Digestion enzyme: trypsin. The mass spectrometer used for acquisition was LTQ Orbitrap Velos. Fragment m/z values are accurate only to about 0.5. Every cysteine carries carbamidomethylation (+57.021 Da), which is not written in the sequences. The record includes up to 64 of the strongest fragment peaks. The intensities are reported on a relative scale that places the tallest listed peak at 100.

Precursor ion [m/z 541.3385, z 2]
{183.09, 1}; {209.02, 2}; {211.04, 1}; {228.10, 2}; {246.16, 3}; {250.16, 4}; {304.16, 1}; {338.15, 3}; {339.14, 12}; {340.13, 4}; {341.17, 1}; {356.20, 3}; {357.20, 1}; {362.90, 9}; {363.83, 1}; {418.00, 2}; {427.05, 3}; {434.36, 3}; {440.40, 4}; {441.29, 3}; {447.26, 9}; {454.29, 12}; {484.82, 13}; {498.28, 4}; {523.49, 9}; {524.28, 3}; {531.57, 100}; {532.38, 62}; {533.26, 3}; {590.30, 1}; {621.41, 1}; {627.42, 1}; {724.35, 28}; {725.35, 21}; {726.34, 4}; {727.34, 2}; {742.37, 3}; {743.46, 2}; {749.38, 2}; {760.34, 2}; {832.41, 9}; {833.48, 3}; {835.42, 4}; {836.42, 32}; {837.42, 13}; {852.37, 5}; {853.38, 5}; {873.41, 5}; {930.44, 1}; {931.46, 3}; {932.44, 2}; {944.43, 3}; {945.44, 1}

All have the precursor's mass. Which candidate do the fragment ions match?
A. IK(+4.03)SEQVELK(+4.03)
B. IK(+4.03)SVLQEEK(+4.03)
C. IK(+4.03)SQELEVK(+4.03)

The peptide is IK(+4.03)SQELEVK(+4.03) (C).

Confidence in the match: firm
Assigned peaks: 228.10 b2-H2O; 246.16 b2; 250.16 y2; 484.82 y8^2; 590.30 b5; 832.41 b7; 833.48 b7 iso1; 836.42 y7; 837.42 y7 iso1; 931.46 b8; 932.44 b8 iso1